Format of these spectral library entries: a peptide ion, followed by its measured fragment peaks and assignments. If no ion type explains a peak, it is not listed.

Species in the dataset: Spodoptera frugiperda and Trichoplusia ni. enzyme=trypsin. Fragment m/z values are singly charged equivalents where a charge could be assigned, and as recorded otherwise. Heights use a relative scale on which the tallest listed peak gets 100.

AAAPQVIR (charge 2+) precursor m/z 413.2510
112.087	4	immonium R-NH3
115.087	32	a2+
141.102	11	int(AP-CO)
143.082	45	b2+
158.092	8	y1-NH3+
169.097	20	int(AP)
175.119	53	y1+
186.124	15	a3+
214.119	10	b3+
226.119	16	int(PQ)
228.134	5	int(QV)
240.134	4	int(AAP)
288.203	5	y2+
325.186	9	int(PQV)
341.218	21	int(QVI)
387.272	16	y3+
515.332	22	y4+
595.355	16	y5-NH3+
612.383	100	y5+
683.420	16	y6+
Certainty: firm, 99%

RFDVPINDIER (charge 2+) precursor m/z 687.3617
112.087	3	immonium R-NH3
120.081	26	immonium F
157.108	4	y1-H2O+
158.092	3	y1-NH3+
175.119	26	y1+
287.132	2	y2-NH3+
402.177	6	b3-NH3+
417.246	15	y3+
419.203	23	b3+
440.214	3	int(PIND)
518.272	8	b4+
728.410	2	b6+
856.453	10	y7+
940.453	4	b8-NH3+
955.519	13	y8+
957.479	17	b8+
1070.557	3	b9+
1171.607	2	a10+
1199.608	3	b10+
1217.625	4	y10+
1373.716	100	precursor+
Certainty: firm, 99%

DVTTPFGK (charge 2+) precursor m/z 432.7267
120.081	4	immonium F
129.102	5	y1-H2O+
130.086	4	y1-NH3+
147.113	3	y1+
175.107	2	int(TT-CO)
185.092	3	int(TT-H2O)
186.124	3	y2-H2O+
187.108	100	a2+
199.108	1	int(TP)
203.103	2	int(TT)
204.134	18	y2+
215.103	11	b2+
217.134	8	int(PF-CO)
245.129	6	int(PF)
298.140	2	b3-H2O+
302.150	6	int(PFG)
351.203	9	y3+
430.245	4	y4-H2O+
448.256	48	y4+
531.293	2	y5-H2O+
549.303	6	y5+
632.340	1	y6-H2O+
650.351	13	y6+
Certainty: firm, 99%

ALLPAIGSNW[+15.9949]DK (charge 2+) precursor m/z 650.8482
129.102	14	y1-H2O+
130.086	8	y1-NH3+
141.102	40	int(PA-CO)
147.113	13	y1+
157.133	79	a2+
169.097	66	int(PA)
183.149	6	int(LP-CO)
185.128	100	b2+
211.144	6	int(LP)
262.140	10	y2+
282.181	18	int(LPA)
298.211	6	b3+
339.203	6	int(PAIG)
446.203	27	y3-H2O+
461.177	4	int(GSNW[+15.9949])
464.214	5	y3+
502.248	13	y9++
540.277	6	int(PAIGSN)
578.257	9	y4+
665.287	10	y5+
704.297	6	y6-H2O+
705.287	5	y6-NH3+
722.309	48	y6+
818.370	5	y7-NH3+
835.393	38	y7+
888.412	6	y8-H2O+
906.429	27	y8+
985.465	11	y9-H2O+
1003.482	40	y9+
Certainty: good, 90%